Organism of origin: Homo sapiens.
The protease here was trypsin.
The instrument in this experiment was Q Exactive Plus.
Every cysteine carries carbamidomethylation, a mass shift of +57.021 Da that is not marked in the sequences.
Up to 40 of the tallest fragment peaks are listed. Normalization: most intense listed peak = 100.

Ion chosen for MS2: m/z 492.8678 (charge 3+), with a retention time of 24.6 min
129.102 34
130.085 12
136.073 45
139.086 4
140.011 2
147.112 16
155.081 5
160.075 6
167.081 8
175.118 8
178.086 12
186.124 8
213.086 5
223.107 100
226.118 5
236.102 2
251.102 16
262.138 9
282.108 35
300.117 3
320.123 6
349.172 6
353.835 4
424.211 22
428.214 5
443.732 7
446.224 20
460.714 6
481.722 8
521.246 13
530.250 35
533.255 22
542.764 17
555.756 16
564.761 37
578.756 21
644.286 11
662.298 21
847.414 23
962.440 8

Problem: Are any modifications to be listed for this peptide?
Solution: Modified: yes (phosphorylation on S3).

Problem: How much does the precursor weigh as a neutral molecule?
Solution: (m/z − 1.00728) × 3 = 1475.582 Da.

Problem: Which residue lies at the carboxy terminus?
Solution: Lysine (K)

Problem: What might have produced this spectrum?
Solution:
1) SYS(+79.97)PDGKESPSDK | confident, 99%

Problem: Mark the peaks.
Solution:
223.107	a2
564.761	y11-H3PO4 2+
530.250	y10 2+
282.108	internal PSD-H2O
129.102	y1-H2O
847.414	y8
424.211	y8 2+
533.255	y5
662.298	y6
446.224	y4
251.102	b2
147.112	y1
521.246	y10-H2O 2+
130.085	y1-NH3
644.286	y6-H2O
262.138	y2
962.440	y9
186.124	internal GK
481.722	y9 2+
320.123	b3-H3PO4
349.172	y3
428.214	y4-H2O
213.086	internal PD
353.835	y10 3+
300.117	internal PSD